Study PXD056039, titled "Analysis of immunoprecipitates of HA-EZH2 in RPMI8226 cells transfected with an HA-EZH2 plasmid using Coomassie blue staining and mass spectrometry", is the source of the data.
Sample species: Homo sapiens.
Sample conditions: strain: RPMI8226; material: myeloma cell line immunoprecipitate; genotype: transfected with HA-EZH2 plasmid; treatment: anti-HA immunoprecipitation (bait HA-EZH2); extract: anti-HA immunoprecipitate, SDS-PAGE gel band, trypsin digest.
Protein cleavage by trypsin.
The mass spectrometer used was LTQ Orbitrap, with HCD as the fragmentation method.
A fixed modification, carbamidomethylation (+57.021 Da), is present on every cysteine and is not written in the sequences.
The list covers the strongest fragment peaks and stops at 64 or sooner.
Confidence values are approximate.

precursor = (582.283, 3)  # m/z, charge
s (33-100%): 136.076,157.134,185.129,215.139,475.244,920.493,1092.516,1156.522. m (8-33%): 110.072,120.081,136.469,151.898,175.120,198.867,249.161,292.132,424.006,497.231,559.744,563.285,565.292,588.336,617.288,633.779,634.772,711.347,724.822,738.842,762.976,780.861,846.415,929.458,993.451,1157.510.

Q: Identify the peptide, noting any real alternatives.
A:
#1 AIIYQYM[Oxidation]EEIYHR (99%)

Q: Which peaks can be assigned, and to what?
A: 110.072: H immonium; 136.076: Y immonium; 157.134: a2+; 175.120: y1+; 185.129: b2+; 292.132: int. YQ; 475.244: y3+; 497.231: y7++; 588.336: y4+; 633.779: y9-H2O++; 780.861: y11++; 846.415: y6+; 929.458: y7-CH4SO+; 993.451: y7+; 1092.516: y8-CH4SO+; 1156.522: y8+; 1157.510: b9+

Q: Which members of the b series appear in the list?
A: b2 and b9.

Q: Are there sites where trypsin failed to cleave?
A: No missed cleavages.